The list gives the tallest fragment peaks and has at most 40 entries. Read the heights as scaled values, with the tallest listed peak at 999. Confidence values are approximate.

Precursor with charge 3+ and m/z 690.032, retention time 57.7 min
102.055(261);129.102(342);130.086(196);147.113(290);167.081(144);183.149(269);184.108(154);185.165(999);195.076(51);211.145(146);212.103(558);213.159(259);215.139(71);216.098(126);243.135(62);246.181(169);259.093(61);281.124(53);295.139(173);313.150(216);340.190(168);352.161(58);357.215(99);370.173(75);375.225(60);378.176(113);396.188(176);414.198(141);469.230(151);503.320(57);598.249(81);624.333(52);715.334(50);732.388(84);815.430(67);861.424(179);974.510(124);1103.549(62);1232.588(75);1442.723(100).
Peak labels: {"y1 +K": 147.11, "y2 +V": 246.18, "y3 +E": 375.23, "y4 +K": 503.32, "y6 +S(fo)N": 732.39, "y7 +E": 861.42, "y8 +I": 974.51, "y9 +E": 1103.55, "y10 +E": 1232.59, "y12 +PL": 1442.72, "b2 +IV": 213.16, "y1-H2O": 129.10, "y1-NH3": 130.09, "y3-H2O": 357.22, "a2": 185.17, "int(PL-CO)": 183.15, "int(PN-CO)": 184.11, "int(PL)": 211.15, "int(PN)": 212.10, "int(LE-CO)": 215.14, "int(NT)": 216.10, "int(LE)": 243.14, "int(EE)": 259.09, "int(PNT-H2O)": 295.14, "int(PNT)": 313.15, "int(PNTT)": 414.20, "int(PLEE)": 469.23, "int(PNTTPL)": 624.33, "imm(E)": 102.06}
Candidate sequences: {"IVPNTTPLEEIES(fo)NKEVK": "80%", "IVPNTTPLEEIESNK(fo)EVK": "5%"}
The site of the modification is ambiguous.
Taxon: Methanocaldococcus jannaschii | Precursor neutral mass: 2067.074 Da

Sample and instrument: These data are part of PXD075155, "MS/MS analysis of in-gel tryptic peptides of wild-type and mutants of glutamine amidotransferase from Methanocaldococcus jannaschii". Derived from Methanocaldococcus jannaschii. The sample was digested using trypsin. The peptides were measured on Q Exactive HF.